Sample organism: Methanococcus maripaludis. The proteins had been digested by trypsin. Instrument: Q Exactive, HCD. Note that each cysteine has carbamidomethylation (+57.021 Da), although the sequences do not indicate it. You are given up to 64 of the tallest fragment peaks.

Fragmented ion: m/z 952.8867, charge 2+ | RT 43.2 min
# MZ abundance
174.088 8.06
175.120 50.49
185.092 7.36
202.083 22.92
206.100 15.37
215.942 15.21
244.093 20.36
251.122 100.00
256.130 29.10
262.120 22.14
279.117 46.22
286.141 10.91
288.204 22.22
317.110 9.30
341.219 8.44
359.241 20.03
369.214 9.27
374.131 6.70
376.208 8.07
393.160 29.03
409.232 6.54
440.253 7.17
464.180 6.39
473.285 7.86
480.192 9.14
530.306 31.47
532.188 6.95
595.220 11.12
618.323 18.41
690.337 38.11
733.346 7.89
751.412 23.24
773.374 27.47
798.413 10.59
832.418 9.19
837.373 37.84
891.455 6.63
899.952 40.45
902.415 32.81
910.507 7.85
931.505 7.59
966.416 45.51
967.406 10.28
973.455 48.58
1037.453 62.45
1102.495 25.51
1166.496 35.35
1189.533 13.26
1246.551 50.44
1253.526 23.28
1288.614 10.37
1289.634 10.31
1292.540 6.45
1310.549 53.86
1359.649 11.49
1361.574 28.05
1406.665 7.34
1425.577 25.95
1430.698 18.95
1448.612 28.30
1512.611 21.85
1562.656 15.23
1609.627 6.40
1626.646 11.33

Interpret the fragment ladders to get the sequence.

Precursor (2+) at m/z 952.8867: neutral mass 1903.759 Da.

Beginning at water plus a proton (19.018), read the y ions from the C-terminus:
y1 175.120: +156.102 = R
y2 288.204: +113.084 = L/I
y3 359.241: +71.037 = A
y4 473.285: +114.044 = N
y5 530.306: +57.021 = G
y6 690.337: +160.031 = C(+57.02)
y7 837.373: +147.036 = M(+15.99)
y8 966.416: +129.043 = E
y9 1037.453: +71.037 = A
y10 1166.496: +129.043 = E
y11 1253.526: +87.030 = S
y12 1310.549: +57.023 = G
y13 1425.577: +115.028 = D
y14 1512.611: +87.034 = S
y15 1626.646: +114.035 = N
Whole peptide (MH+) minus the last y ion: 278.12 = a gap that may be F + M (this step gives no order)

b series from the N-terminal end, starting value H+ (1.007):
b2 279.117: +278.110 = a gap that may be D + Y, or F + M (this step gives no order)
b3 393.160: +114.043 = N
b4 480.192: +87.032 = S
b5 595.220: +115.028 = D

The steps fix [278.110 Da]NSDGSEAEM[+15.9949]CGNALR, where a mass stands for residues that they leave open. I and L are not distinguished.

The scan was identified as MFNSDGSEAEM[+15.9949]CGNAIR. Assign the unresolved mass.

Gap 278.110 -> MF (278.109)
Peptide mass: 1903.750 Da (calculated).

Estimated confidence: 0.99
Annotated peaks: 251.122: a2, 1037.453: y9, 1310.549: y12, 175.120: y1, 1246.551: y12-CH4SO, 973.455: y9-CH4SO, 279.117: b2, 966.416: y8, 690.337: y6, 837.373: y7, 1166.496: y10, 902.415: y8-CH4SO, 530.306: y5, 393.160: b3, 1448.612: y14-CH4SO, 1361.574: y13-CH4SO, 773.374: y7-CH4SO, 1425.577: y13, 1102.495: y10-CH4SO, 1253.526: y11, 202.083: int. NS, 288.204: y2, 262.120: int. FN, 1512.611: y14, 359.241: y3, 1562.656: y15-CH4SO, 1189.533: y11-CH4SO, 1626.646: y15, 595.220: b5, 317.110: int. NSD, 480.192: b4, 174.088: int. NS-CO, 473.285: y4, 374.131: int. NSDG, 1292.540: y12-H2O, 1609.627: y15-NH3, 464.180: int. FNSD